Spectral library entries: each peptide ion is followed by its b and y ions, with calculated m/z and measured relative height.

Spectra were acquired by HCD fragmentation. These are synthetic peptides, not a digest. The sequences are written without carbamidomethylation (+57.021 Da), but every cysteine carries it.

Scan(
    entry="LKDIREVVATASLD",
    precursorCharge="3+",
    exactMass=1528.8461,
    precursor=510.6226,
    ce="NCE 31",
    peaks={134.045: (1000, "y1"), 242.186: (80, "b2"), 247.129: (425, "y2"), 334.161: (34, "y3"), 357.213: (69, "b3"), 427.758: (69, "b7++"), 477.293: (253, "b8++"), 512.811: (575, "b9++"), 563.335: (805, "b10++"), 598.854: (747, "b11++"), 642.370: (942, "b12++"), 698.912: (34, "b13++"), 854.509: (92, "b7"), 953.578: (172, "b8"), 1024.615: (218, "b9"), 1125.663: (57, "b10"), 1196.700: (46, "b11"), 1283.732: (23, "b12")}
)

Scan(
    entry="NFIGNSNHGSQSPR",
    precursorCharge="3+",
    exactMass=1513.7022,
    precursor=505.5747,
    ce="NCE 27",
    peaks={262.119: (170, "b2"), 272.172: (10, "y2"), 316.162: (10, "y6++"), 359.204: (20, "y3"), 375.203: (80, "b3"), 384.691: (20, "y7++"), 441.712: (20, "y8++"), 485.228: (50, "y9++"), 542.250: (60, "y10++"), 570.761: (970, "y11++"), 574.294: (20, "y5"), 627.303: (1000, "y12++"), 631.316: (80, "y6"), 700.837: (40, "y13++"), 768.375: (30, "y7")}
)

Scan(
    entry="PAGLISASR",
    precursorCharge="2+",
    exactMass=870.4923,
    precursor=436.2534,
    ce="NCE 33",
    peaks={169.097: (310, "b2"), 175.119: (120, "y1"), 226.119: (380, "b3"), 262.151: (30, "y2"), 333.188: (50, "y3"), 339.203: (170, "b4"), 420.220: (370, "y4"), 452.287: (20, "b5"), 533.304: (500, "y5"), 646.388: (110, "y6"), 703.410: (1000, "y7"), 774.447: (890, "y8")}
)

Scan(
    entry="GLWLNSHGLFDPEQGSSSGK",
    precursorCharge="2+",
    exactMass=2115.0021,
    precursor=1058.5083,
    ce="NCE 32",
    peaks={147.113: (40, "y1"), 204.134: (80, "y2"), 291.166: (140, "y3"), 357.192: (230, "b3"), 378.198: (130, "y4"), 465.230: (70, "y5"), 470.276: (50, "b4"), 522.252: (200, "y6"), 650.310: (120, "y7"), 671.351: (40, "b6"), 723.336: (40, "y14++"), 779.353: (30, "y8"), 808.410: (120, "b7"), 823.874: (50, "y16++"), 865.432: (80, "b8"), 876.406: (1000, "y9"), 880.416: (60, "y17++"), 973.456: (70, "y18++"), 978.516: (100, "b9"), 991.433: (120, "y10"), 1125.584: (70, "b10"), 1138.501: (110, "y11"), 1240.611: (380, "b11"), 1251.585: (60, "y12"), 1308.607: (150, "y13"), 1445.666: (50, "y14"), 1466.706: (30, "b13"), 1532.698: (20, "y15")}
)

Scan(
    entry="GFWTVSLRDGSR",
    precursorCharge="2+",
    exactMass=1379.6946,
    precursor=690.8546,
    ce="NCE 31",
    peaks={175.119: (256, "y1"), 205.097: (56, "b2"), 262.151: (11, "y2"), 319.172: (1000, "y3"), 352.196: (22, "y6++"), 391.176: (89, "b3"), 395.712: (33, "y7++"), 434.199: (78, "y4"), 445.246: (44, "y8++"), 492.224: (89, "b4"), 495.770: (67, "y9++"), 588.810: (156, "y10++"), 590.300: (22, "y5"), 591.293: (22, "b5"), 662.344: (56, "y11++"), 790.417: (56, "y7"), 791.409: (33, "b7"), 889.485: (22, "y8"), 947.510: (44, "b8"), 990.533: (89, "y9"), 1062.537: (633, "b9"), 1176.612: (22, "y10"), 1206.590: (89, "b11")}
)

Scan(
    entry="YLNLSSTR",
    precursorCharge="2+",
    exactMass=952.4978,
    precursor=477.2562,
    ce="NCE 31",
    peaks={175.119: (50, "y1"), 277.155: (160, "b2"), 363.199: (80, "y3"), 391.198: (100, "b3"), 450.231: (310, "y4"), 563.315: (210, "y5"), 677.358: (1000, "y6"), 678.346: (240, "b6"), 790.442: (160, "y7")}
)

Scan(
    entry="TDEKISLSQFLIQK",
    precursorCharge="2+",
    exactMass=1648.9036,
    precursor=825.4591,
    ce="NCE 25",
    peaks={147.113: (100, "y1"), 217.082: (60, "b2"), 275.171: (260, "y2"), 346.124: (170, "b3"), 388.255: (180, "y3"), 474.219: (210, "b4"), 501.340: (110, "y4"), 501.759: (10, "b9++"), 575.293: (50, "b10++"), 587.304: (550, "b5"), 631.835: (40, "b11++"), 648.408: (100, "y5"), 652.900: (200, "y11++"), 674.336: (130, "b6"), 688.377: (40, "b12++"), 717.422: (690, "y12++"), 774.935: (40, "y13++"), 776.466: (80, "y6"), 787.420: (160, "b7"), 863.499: (390, "y7"), 874.452: (50, "b8"), 976.583: (170, "y8"), 1002.510: (60, "b9"), 1063.615: (1000, "y9"), 1149.579: (90, "b10"), 1176.699: (460, "y10"), 1262.663: (160, "b11"), 1304.794: (30, "y11"), 1375.747: (170, "b12"), 1503.805: (60, "b13")}
)